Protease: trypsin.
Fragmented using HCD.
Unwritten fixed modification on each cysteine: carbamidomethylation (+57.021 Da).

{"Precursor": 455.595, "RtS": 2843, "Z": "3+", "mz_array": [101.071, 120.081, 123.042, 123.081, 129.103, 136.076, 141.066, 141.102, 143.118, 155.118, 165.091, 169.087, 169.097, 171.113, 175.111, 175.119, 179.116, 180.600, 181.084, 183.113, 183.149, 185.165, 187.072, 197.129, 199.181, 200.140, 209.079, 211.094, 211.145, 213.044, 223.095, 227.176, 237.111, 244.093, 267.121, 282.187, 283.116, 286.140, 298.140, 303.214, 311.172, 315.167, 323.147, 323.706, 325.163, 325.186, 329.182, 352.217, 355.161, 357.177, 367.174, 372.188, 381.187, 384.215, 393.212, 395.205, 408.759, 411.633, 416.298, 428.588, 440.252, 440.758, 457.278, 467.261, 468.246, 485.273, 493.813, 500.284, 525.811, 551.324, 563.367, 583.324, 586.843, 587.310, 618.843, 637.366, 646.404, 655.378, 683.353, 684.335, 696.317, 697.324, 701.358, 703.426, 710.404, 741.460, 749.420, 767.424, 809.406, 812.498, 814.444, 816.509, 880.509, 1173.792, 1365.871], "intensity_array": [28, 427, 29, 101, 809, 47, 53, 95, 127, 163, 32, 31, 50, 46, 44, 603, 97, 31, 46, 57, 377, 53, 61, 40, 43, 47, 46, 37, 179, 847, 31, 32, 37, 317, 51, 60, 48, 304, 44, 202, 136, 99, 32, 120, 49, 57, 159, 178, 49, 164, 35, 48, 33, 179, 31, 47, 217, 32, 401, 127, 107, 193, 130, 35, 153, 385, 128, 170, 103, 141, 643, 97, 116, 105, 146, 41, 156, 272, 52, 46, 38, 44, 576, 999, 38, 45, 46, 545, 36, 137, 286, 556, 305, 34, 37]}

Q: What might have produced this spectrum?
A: KADGLLGM[Oxidation]FLKR
Chance of being right: 99%
Not ruled out: -

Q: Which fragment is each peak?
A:
120.081	F immonium
175.119	y(1)
183.113	b(2)-NH3
200.140	b(2)
244.093	internal ADG
282.187	y(4)²⁺
286.140	internal DGL
298.140	b(3)-NH3
303.214	y(2)
315.167	b(3)
352.217	y(6)-CH4SO²⁺
355.161	b(4)-NH3
357.177	internal ADGL
372.188	b(4)
384.215	y(6)²⁺
408.759	y(7)-CH4SO²⁺
416.298	y(3)
440.758	y(7)²⁺
457.278	a(5)
467.261	b(5)-H2O
468.246	b(5)-NH3
485.273	b(5)
493.813	y(9)-CH4SO²⁺
525.811	y(9)²⁺
551.324	y(10)-CH4SO²⁺
563.367	y(4)
583.324	y(10)²⁺
586.843	y(11)-CH4SO²⁺
618.843	y(11)²⁺
637.366	b(7)-H2O
646.404	y(5)-CH4SO
655.378	b(7)
703.426	y(6)-CH4SO
710.404	y(5)
767.424	y(6)
816.509	y(7)-CH4SO
880.509	y(7)

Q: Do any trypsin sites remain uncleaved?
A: The sequence shows 2: after K1 and K11.